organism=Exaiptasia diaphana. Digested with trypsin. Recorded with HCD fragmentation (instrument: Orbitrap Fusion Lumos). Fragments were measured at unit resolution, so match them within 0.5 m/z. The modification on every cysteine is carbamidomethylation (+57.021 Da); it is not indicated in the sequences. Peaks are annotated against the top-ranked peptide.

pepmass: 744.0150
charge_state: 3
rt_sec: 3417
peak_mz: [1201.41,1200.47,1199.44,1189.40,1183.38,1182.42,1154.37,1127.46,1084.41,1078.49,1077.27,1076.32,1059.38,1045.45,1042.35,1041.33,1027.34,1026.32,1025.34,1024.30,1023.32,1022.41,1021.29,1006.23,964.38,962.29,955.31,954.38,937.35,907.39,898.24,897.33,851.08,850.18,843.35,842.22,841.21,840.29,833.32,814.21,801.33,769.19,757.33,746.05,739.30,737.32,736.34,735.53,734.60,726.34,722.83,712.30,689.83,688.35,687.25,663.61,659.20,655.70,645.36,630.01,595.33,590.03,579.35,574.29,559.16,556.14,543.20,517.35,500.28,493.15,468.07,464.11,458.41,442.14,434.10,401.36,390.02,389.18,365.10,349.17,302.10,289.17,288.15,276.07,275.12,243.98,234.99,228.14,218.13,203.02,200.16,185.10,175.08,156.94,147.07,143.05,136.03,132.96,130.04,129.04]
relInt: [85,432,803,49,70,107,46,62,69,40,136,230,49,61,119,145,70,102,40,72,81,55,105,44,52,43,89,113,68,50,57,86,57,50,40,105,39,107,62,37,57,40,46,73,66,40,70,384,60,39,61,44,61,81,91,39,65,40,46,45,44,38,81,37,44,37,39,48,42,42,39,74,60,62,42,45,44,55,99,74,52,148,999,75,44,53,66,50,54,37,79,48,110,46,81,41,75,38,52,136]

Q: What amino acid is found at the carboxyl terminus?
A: Residue: lysine (K).

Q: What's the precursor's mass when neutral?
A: Result 2229.023 Da; calc: (m/z − 1.00728) × 3.

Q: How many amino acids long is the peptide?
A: Residue count: 19.

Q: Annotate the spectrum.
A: 129.04 = y1-H2O | 136.03 = imm Y | 147.07 = y1 | 218.13 = y2 | 365.10 = y3 | 389.18 = b3 | 464.11 = y4 | 574.29 = b5 | 579.35 = y5 | 595.33 = b10++ | 687.25 = b6 | 739.30 = y6 | 801.33 = b7 | 840.29 = y7 | 841.21 = y7 M+1 | 937.35 = y8-NH3 | 954.38 = y8 | 1023.32 = y9-H2O | 1041.33 = y9 | 1076.32 = b9 | 1077.27 = b9 M+1 | 1154.37 = y10 | 1189.40 = b10

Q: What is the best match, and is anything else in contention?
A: KPYQGINCDLSNTCDVFAK (near certain, 99%)

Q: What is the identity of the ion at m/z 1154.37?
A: mz=1154.37; ion=y10; description=the last 10 residues (LSNTCDVFAK), charge 1+